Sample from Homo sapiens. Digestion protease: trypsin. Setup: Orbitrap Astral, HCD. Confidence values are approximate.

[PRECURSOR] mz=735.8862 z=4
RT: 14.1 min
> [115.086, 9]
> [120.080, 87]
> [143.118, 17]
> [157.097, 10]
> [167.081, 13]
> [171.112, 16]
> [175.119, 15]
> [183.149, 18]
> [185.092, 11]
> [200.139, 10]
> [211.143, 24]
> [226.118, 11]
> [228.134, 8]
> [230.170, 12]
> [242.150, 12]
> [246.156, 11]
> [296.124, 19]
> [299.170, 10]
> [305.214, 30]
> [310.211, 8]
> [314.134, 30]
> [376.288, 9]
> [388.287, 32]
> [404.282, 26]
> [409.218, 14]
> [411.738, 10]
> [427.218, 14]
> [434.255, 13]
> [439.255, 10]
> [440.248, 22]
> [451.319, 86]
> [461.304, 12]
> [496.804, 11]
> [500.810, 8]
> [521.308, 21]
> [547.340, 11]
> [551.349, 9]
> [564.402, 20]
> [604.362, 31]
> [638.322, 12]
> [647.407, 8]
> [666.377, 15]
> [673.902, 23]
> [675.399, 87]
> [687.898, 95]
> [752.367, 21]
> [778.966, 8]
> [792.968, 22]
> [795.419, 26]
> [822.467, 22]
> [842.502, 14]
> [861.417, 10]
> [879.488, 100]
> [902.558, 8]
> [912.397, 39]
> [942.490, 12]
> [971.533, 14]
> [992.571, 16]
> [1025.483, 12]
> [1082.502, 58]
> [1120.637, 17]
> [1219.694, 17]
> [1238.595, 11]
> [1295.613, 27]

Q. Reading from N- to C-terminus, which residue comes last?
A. Arginine [R].

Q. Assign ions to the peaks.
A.
imm. F 120.080
internal LG-CO 143.118
internal GV 157.097
internal PS-H2O 167.081
internal LG 171.112
y(1) 175.119
internal PS 185.092
internal QV-CO 200.139
internal QV 228.134
internal LQ 242.150
y(2) 246.156
internal PSE-H2O 296.124
internal GLQ 299.170
tag ion 305.214
internal PSE 314.134
y(3) 409.218
internal PSEL 427.218
b(1) 434.255
b(2) 547.340
b(3) 604.362
y(5) 638.322
a(4) 647.407
b(4) 675.399
y(6) 752.367
b(5) 822.467
y(16)(2+) 861.417
b(6) 879.488
y(7) 912.397
b(7) 992.571
y(8) 1025.483
y(9) 1082.502
b(8) 1120.637
b(9) 1219.694
y(11) 1238.595
y(12) 1295.613

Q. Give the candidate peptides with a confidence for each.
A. [TMTpro]-ELGAFGLQVPSELGGVGLC[Carbamidomethyl]NTQYAR (confidence 0.99)